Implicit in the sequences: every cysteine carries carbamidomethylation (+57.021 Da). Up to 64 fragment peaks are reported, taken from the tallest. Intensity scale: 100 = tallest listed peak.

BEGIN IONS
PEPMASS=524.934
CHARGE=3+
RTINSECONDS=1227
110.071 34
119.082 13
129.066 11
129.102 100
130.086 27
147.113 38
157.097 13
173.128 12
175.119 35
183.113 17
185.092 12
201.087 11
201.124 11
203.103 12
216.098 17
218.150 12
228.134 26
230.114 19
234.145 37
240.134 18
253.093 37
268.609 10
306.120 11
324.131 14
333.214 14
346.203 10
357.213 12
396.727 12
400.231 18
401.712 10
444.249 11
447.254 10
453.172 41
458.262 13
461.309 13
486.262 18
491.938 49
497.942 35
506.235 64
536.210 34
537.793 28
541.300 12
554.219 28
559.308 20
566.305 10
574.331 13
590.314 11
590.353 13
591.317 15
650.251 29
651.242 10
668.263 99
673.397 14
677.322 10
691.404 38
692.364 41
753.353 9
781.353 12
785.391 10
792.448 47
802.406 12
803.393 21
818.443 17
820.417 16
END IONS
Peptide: HDAETNITTEKVSK
Conf.: confident
Modified residues: none; Explained intensity: 59%; Backbone bonds with an ion: 12 of 13; Source protein: Kinesin-like protein KIF1A (KIF1A, Q12756); Location: 230-243; Taxon: Homo sapiens; Measured neutral mass: 1571.780 Da
Matched peaks:
y1-H2O	129.102
b6	668.263
y7	792.448
b4	453.172
y6	691.404
y1	147.113
y2	234.145
b2	253.093
imm(H)	110.071
b5-H2O	536.210
b6-H2O	650.251
b5	554.219
y1-NH3	130.086
NI internal	228.134
TN internal	216.098
y3	333.214
b3	324.131
y6-H2O	673.397
TEKV internal	458.262
y5	590.353
y4	461.309
TT internal	203.103
y7(2+)	396.727
TT-H2O internal	185.092
EKV internal	357.213
b7	781.353
EKVS internal	444.249
AE internal	201.087
b3-H2O	306.120
b5-H2O(2+)	268.609
y6(2+)	346.203
b6-NH3	651.242
a7	753.353

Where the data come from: The sample originates from Homo sapiens. Sample details: clinical group: histologically normal; time: adult; material: frontal cortex; extract: basic reversed-phase peptide fractionation; method: basic reversed-phase fractionation, LTQ Orbitrap Elite; fraction: 04. Proteins were cut into peptides with trypsin. The technique used to fragment the peptides was HCD.